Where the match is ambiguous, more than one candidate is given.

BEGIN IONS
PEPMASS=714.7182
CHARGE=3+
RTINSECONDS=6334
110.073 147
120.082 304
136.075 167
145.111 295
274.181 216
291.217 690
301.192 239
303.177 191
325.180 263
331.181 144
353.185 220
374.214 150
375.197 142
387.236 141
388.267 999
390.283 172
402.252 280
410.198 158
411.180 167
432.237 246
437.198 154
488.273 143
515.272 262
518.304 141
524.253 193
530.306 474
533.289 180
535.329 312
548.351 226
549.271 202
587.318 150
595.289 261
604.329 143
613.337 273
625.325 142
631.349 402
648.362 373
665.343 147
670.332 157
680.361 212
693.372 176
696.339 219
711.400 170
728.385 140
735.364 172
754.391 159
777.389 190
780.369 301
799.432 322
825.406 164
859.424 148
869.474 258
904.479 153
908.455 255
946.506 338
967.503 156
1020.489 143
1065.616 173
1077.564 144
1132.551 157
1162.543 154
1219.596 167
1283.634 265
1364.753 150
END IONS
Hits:
#1 [+144.1021]-GTVQTPAFMPVGTYGTVK[+144.1021]	99%
Mods: an iTRAQ 4-plex tag on the N-terminus and an iTRAQ 4-plex tag on K18 | Chemical formula: C92[13C]6H156N22[15N]2O27S | Calculated mass: 2141.1434 Da | Backbone bonds with an ion: 11 of 17 | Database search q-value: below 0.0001 | Protein match: Queuine tRNA-ribosyltransferase (tgt, B5EK08) | Location: 23-40 | Precursor neutral mass: 2141.133 Da | Stretches of unproven order: G1-T2, P6-A7, P10-V11, G12-Y14, G15-T16
Peak identities:
mz,ion
291.217,y1
530.306,b4
631.349,b5
946.506,b8
799.432,b7
120.082,imm. F
145.111,tag ion
402.252,b3
613.337,b5-H2O
869.474,y7
548.351,y4
303.177,b2
1065.616,y9
390.283,y2
136.075,imm. Y
1077.564,b9

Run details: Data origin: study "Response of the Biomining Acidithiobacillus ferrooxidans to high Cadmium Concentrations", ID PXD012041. organism=Acidithiobacillus ferrooxidans ATCC 53993. The sample: strain: ATCC 53993; material: cells; itraq mix: control (114), adapted to 100 mM CdSO4 (115), 60 min shock in 75 mM CdSO4 (116). Proteolytic enzyme: trypsin. Instrument used: TripleTOF 5600.